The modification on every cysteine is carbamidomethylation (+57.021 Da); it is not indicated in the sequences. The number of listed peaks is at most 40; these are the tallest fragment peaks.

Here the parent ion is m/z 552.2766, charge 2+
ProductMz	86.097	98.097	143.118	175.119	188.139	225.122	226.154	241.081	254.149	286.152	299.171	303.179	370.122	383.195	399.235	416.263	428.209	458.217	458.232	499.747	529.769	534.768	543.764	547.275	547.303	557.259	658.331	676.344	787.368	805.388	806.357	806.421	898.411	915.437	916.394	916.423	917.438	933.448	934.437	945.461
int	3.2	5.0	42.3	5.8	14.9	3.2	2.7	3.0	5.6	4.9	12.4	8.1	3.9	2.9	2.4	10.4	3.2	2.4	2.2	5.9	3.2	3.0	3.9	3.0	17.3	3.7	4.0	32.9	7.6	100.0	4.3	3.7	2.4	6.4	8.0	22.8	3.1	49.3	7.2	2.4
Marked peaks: 175.12 -> y1, 547.30 -> y4, 676.34 -> y5, 805.39 -> y6, 933.45 -> y7, 299.17 -> b3, 428.21 -> b4, 557.26 -> b5, 658.33 -> y5-18, 787.37 -> y6-18, 915.44 -> y7-18, 916.42 -> y7-17, 458.22 -> y7-18(2+), 143.12 -> a2, 543.76 -> prec-17(2+)
Putative peptide: AVQEETRDR, probability 90%
Modifications: none
Chemical formula: C43H74N16O18
Error: +1.8 ppm
Matched intensity: 73%
Measured neutral mass: 1102.539 Da

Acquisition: The sample comes from Homo sapiens. Deep one-shot shotgun proteome profiling of an adult human dermal fibroblast cell line using a two-meter monolithic silica C18 capillary column without prefractionation. Triplicate measurements were merged to build a customised protein database for a project on iPS cells. Digestion enzyme: trypsin. Instrument: TripleTOF 5600.